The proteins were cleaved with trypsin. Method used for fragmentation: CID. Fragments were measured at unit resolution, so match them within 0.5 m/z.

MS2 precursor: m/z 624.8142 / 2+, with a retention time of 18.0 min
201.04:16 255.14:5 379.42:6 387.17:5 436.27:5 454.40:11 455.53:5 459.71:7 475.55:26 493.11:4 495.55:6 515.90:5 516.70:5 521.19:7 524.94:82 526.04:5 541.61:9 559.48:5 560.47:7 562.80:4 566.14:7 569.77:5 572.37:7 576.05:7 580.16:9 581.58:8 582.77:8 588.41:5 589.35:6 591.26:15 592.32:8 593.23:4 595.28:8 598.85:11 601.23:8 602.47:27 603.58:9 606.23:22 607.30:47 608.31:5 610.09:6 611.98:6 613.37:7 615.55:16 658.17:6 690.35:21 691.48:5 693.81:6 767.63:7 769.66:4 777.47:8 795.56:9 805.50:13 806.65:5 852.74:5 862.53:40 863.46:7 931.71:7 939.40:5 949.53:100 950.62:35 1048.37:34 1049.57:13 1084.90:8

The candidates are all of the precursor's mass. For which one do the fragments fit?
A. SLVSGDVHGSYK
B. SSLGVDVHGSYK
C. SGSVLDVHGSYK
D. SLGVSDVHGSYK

A, SLVSGDVHGSYK. In terms of matched b and y ions, the counts are 17 for A, 10 for B, 11 for C and 13 for D.

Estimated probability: 99%
Fragment annotation:
949.53: y9
524.94: y10++
862.53: y8
950.62: y9 isotope
1048.37: y10
475.55: y9++
690.35: y6
201.04: b2
591.26: y5
805.50: y7
454.40: y4
795.56: b8
777.47: b8-H2O
581.58: y11++
863.46: y8 isotope
806.65: y7 isotope
939.40: b10
559.48: b6
436.27: y4-H2O
691.48: y6 isotope
387.17: b4
455.53: y4 isotope